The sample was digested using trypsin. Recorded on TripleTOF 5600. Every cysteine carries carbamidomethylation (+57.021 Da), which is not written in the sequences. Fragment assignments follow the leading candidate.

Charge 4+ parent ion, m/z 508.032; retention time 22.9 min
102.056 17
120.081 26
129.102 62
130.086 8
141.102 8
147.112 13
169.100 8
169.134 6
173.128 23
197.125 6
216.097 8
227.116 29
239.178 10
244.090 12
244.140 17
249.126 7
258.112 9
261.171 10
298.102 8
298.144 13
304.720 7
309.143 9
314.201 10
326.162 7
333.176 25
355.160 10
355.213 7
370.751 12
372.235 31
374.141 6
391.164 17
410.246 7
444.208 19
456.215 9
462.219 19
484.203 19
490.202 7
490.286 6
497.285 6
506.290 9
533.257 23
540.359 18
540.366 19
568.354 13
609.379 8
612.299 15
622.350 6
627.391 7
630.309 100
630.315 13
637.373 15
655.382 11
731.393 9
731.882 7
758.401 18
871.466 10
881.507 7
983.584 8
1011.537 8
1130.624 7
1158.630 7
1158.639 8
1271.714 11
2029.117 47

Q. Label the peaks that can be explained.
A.
| m/z | ion |
|---|---|
| 147.112 | y1 +K |
| 333.176 | y3 +GE |
| 462.219 | y4 +E |
| 533.257 | y5 +A |
| 630.309 | y6 +P |
| 758.401 | y7 +K |
| 731.393 | y13++ |
| 244.140 | b2 +SR |
| 372.235 | b3 +K |
| 568.354 | b5 +PV |
| 655.382 | b6 +S |
| 506.290 | b9++ +INE |
| 1158.630 | b10 +F |
| 1271.714 | b11 +L |
| 129.102 | y1-H2O |
| 130.086 | y1-NH3 |
| 444.208 | y4-H2O |
| 612.299 | y6-H2O |
| 227.116 | b2-NH3 |
| 355.213 | b3-NH3 |
| 637.373 | b6-H2O |
| 497.285 | b9-H2O++ |
| 540.359 | a5 |
| 627.391 | a6 |
| 1130.624 | a10 |
| 2029.117 | precursor |
| 216.097 | internal-NE-CO |
| 244.090 | internal-NE |
| 355.160 | internal-PAEG |
| 391.164 | internal-NEF |
| 484.203 | internal-PAEGE |
| 102.056 | imm. E |
| 120.081 | imm. F |

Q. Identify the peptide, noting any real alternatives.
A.
- SRKPVSINEFLKPAEGEK (confidence 99%)

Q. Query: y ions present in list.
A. y1, y3, y4, y5, y6, y7 and y13.

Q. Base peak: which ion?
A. The signal at m/z 630.309 is annotated y6: the last 6 residues (PAEGEK), charge 1+.